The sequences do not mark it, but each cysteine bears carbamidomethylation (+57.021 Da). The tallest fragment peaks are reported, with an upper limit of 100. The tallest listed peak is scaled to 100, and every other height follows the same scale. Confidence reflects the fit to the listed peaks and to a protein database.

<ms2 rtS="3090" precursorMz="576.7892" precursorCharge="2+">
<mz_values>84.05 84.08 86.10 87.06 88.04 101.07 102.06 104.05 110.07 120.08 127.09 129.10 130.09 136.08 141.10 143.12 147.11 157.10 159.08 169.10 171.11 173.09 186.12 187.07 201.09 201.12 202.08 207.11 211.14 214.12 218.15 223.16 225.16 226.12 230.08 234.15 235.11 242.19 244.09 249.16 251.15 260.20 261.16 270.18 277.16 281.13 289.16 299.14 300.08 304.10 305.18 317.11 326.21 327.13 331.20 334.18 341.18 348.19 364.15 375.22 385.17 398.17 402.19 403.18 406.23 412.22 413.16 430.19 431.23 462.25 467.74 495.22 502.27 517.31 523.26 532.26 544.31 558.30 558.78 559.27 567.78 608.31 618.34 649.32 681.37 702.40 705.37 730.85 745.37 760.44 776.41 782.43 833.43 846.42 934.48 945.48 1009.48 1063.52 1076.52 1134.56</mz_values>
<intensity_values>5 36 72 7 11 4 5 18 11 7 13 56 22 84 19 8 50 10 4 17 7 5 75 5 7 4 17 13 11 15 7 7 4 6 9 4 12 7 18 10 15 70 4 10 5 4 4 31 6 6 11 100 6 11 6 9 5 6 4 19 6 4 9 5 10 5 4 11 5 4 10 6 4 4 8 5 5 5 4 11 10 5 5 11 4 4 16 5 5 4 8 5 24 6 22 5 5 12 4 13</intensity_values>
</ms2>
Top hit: NDYDKWAIK
Certainty: almost certain, 98%
Mods: none
Formula: C53H77N13O16
Calculated monoisotopic mass: 1151.5611 Da
Backbone bonds with an ion: 5 of 8
Protein match: Uncharacterized protein (PBR_2486, D8DZC6)
Taxon: Segatella baroniae
Observed mass: 1151.564 Da
Order not shown by the fragments: N1-D2, D4-K5, W6-A7
Ion assignments: Imm-Y 136.08; Imm-L/I 86.10; y2 260.20; y1-H2O 129.10; y1 147.11; Imm-K-NH3 84.08; y1-NH3 130.09; a2 202.08; Imm-D 88.04; parent-H2O 2+ 567.78; b2 230.08; y2-H2O 242.19; a1 87.06; b8-NH3 2+ 495.22; y6 760.44; y7 2+ 462.25; y4 517.31

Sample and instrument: The biological material was derived from Segatella baroniae B14. Conditions of this sample: strain: B14; material: cells; medium: M2-B. The digest was prepared with trypsin. Data were collected with HCD fragmentation on Q Exactive HF.